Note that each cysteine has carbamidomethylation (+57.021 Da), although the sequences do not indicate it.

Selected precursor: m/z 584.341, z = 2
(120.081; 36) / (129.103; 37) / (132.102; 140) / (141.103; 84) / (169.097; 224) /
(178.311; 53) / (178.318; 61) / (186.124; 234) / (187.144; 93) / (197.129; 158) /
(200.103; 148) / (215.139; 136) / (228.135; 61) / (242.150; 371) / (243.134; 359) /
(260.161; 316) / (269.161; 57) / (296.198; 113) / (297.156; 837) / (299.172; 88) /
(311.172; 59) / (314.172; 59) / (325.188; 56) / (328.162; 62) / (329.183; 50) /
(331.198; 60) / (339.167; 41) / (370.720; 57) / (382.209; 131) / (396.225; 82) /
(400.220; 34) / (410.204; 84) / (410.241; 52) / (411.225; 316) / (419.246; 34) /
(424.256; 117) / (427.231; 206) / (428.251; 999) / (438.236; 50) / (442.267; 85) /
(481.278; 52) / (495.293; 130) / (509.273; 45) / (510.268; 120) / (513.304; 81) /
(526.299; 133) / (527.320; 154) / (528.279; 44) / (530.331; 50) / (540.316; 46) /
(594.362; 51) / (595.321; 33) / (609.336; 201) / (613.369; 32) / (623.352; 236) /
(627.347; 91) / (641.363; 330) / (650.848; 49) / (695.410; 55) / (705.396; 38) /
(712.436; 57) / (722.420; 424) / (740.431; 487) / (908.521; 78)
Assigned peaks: y1 at 132.102; int PA-28 at 141.103; int PA at 169.097; a2 at 187.144; b2-18 at 197.129; int AQ at 200.103; b2 at 215.139; int QV at 228.135; y2-18 at 242.150; y2-17 at 243.134; y2 at 260.161; b3-18 at 296.198; int PAQ at 297.156; int AQV at 299.172; y3-17 at 314.172; int QVP at 325.188; int GAAQ at 328.162; int TVGA at 329.183; y3 at 331.198; int AQVP at 396.225; y4-18 at 410.241; y4-17 at 411.225; b5-18 at 424.256; y4 at 428.251; b5 at 442.267; b6-18 at 495.293; b6 at 513.304; y5 at 527.320; a7 at 613.369; b7-18 at 623.352; b7 at 641.363; a8 at 712.436; b8-18 at 722.420; b8 at 740.431; b10 at 908.521
Top hit: LTVGAAQVPAQL (0.99)
Mods: none; Formula: C52H90N14O16; Monoisotopic mass: 1166.6659 Da; Explained intensity: 76%; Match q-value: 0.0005; Organism: Homo sapiens; Measured neutral mass: 1166.667 Da

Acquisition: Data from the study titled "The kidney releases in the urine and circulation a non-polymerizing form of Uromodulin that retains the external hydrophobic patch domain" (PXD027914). Taxon: Homo sapiens. Experimental condition: method: Orbitrap Fusion Lumos, trypsin digest, EThcD. The sample was digested using trypsin. Precursor fragmentation: HCD.